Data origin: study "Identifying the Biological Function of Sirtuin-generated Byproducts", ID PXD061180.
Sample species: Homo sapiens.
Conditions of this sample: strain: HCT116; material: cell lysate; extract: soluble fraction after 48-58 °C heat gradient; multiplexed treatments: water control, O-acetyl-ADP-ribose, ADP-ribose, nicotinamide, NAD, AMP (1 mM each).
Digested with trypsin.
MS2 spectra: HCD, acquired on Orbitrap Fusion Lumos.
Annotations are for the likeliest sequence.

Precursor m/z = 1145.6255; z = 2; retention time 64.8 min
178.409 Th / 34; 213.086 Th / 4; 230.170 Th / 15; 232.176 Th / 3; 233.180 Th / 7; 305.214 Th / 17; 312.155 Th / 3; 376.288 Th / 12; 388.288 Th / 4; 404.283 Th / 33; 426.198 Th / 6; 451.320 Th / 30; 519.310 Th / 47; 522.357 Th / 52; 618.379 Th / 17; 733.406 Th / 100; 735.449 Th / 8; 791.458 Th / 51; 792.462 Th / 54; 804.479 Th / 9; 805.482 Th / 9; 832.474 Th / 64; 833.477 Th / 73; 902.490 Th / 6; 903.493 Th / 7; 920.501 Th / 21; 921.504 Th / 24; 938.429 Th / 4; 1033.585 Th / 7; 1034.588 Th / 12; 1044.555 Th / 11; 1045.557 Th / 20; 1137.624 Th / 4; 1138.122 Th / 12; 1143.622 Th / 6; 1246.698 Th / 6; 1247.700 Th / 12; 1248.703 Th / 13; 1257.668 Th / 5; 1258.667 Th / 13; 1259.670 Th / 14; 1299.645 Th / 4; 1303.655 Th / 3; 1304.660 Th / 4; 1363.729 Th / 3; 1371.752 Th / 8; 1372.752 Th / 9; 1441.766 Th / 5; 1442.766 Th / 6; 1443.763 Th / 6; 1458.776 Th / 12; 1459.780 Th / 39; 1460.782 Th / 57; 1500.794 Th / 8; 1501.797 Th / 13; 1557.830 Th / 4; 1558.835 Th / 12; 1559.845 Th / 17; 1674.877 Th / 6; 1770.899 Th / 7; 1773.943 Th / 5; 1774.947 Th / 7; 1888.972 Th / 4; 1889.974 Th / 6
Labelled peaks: 451.320 = y1 | 522.357 = y2 | 791.458 = y5 | 920.501 = y6 | 1033.585 = y7 | 1246.698 = y9 | 1458.776 = y11 | 404.283 = b1 | 519.310 = b2 | 618.379 = b3 | 733.406 = b4 | 832.474 = b5 | 1044.555 = b7 | 1143.622 = b8 | 1257.668 = b9 | 902.490 = y6-18 | 376.288 = a1 | 804.479 = a5 | 213.086 = int(PD) | 312.155 = int(DVP) | 426.198 = int(PDVN) | 305.214 = cleaved tag | 805.482 = a5 13C | 921.504 = y6 13C
Putative IDs:
1) (+304.21)-VDVDVPDVNIEGPDAK(+304.21): 99%
Chemical formula: C88[13C]14H166N20[15N]4O34 | Theoretical neutral mass: 2289.2349 Da | Intensity explained: 50% | Bonds covered: 12 of 15 | Observed mass: 2289.236 Da